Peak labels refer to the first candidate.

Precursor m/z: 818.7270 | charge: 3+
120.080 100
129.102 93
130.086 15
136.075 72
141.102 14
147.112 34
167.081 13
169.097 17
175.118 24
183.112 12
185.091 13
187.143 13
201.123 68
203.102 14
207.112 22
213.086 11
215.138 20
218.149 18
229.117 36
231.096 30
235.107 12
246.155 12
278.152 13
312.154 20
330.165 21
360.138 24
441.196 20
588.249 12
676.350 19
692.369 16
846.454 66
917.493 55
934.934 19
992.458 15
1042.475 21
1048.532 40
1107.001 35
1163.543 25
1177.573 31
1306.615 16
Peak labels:
m/z 175.118: y1
m/z 246.155: y2
m/z 1042.475: y18^2
m/z 1107.001: y19^2
m/z 1163.543: y20^2
Sequences that fit: {"KLETDISQIQGEMEDIVQEAR, carrying a sodium ion in place of a proton (+21.982 Da) at an undetermined site": "40%"}

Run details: Organism(s): Mus musculus. enzyme=trypsin. Data were collected with HCD fragmentation on Q Exactive HF.